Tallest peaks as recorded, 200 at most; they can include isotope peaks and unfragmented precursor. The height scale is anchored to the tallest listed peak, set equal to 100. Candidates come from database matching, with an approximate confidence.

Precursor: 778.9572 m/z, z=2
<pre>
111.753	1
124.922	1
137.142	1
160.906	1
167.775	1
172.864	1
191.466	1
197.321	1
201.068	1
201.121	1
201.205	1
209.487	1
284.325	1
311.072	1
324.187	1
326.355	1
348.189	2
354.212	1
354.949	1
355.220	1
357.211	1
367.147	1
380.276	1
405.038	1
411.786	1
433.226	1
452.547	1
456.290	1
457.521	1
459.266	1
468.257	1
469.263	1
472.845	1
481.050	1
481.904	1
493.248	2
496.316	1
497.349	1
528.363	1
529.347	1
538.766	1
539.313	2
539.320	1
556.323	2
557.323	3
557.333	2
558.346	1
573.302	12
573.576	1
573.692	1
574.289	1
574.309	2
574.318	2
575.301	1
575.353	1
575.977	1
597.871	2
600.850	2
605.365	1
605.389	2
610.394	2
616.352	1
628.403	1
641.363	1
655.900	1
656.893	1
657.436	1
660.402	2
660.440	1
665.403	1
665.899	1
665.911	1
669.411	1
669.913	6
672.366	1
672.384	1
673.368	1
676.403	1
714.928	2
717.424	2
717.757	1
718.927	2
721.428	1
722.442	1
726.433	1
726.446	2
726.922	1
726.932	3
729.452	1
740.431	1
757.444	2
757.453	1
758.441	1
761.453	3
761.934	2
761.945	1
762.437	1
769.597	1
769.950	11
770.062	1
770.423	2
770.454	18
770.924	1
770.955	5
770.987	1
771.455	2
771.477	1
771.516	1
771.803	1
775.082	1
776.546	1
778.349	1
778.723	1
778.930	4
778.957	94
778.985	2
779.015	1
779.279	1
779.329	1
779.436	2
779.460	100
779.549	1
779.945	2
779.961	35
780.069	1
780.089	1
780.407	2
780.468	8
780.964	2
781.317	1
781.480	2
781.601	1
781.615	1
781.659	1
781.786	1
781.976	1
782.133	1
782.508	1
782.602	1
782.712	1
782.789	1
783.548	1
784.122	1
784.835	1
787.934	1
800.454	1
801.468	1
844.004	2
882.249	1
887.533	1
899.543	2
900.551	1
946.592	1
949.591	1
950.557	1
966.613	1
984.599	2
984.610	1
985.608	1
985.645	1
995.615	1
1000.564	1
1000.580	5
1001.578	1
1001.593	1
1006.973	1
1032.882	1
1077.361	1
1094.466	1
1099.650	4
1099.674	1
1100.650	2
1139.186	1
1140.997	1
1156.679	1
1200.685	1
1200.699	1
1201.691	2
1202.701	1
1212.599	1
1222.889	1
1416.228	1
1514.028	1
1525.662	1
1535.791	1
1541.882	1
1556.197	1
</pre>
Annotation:
778.957 → precursor^2
770.454 → precursor-NH3^2
573.302 → y(5)
769.950 → precursor-H2O^2
770.955 → precursor-NH3^2 M+1
1000.580 → y(9)
1099.650 → y(10)
660.402 → b(12)-H2O^2
757.444 → b(7)
1100.650 → y(10) M+1
899.543 → y(8)
600.850 → y(11)^2
557.333 → b(5)
717.424 → b(13)-H2O^2
771.455 → precursor-NH3^2 M+2
348.189 → y(3)
357.211 → b(3)
669.411 → b(12)^2
655.900 → y(12)-H2O^2
539.320 → b(5)-H2O
729.452 → a(7)
984.610 → b(9)
1200.699 → y(11)
605.365 → b(11)^2
672.366 → y(6)
726.433 → b(13)^2
985.608 → b(9) M+1
641.363 → b(6)-NH3
800.454 → y(7)
900.551 → y(8) M+1
758.441 → b(7) M+1
201.121 → a(2)
740.431 → b(7)-NH3
354.212 → PQK internal
673.368 → y(6) M+1
1001.578 → y(9) M+1
468.257 → PQKN internal
966.613 → b(9)-H2O
Sequence: EVKTVTVKVPQKNS
Certainty: 0.99
Could also be: none found
Elemental formula: C68H121N19O22; Theoretical neutral mass: 1555.8934 Da; Matched intensity: 40%; Backbone bonds with an ion: 10 of 13; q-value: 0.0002; Protein: Aldehyde dehydrogenase, mitochondrial (Aldh2, P47738); Location: 506-519; Species: Mus musculus; Observed mass: 1555.900 Da; Residues the ladder does not order: E1-K3, P10-Q11

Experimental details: Sampled organism(s): Mus musculus. No digest: the peptides were measured without adding a protease. MS/MS acquired on timsTOF HT.